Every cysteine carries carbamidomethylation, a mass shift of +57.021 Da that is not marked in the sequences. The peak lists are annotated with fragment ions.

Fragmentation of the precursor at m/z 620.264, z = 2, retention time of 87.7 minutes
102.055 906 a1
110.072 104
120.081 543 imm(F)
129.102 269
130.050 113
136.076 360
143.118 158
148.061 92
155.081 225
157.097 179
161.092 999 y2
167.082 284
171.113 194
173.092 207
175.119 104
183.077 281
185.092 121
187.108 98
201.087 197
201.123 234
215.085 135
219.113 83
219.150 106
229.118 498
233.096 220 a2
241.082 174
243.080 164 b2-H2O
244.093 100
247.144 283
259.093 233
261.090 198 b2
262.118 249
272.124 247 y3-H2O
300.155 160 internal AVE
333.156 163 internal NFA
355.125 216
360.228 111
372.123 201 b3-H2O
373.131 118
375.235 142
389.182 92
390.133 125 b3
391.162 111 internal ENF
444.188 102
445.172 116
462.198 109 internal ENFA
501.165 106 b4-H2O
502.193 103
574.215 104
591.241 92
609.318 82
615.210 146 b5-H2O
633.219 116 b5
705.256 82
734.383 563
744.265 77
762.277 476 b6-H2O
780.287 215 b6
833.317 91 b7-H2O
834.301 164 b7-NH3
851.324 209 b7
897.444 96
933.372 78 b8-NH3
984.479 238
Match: EMEENFAVEAA
Probability: 0.99
Modifications: none | Chemical formula: C52H78N12O21S | Calculated mass: 1238.5125 Da | Matched intensity: 44% | Backbone bonds with an ion: 6 of 10 | Protein: Vimentin (VIM, P08670) | Location: 346-356 | Organism: Homo sapiens | Neutral mass: 1238.513 Da | Peptide ends: one end was not made by the enzyme

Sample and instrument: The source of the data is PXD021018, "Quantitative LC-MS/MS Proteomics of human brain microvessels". The sample under study is from Homo sapiens. Sample conditions: material: brain microvessels; extract: tryptic peptides (FASP). The digestion used trypsin. For these measurements the instrument was Q Exactive HF and fragmentation was done by HCD.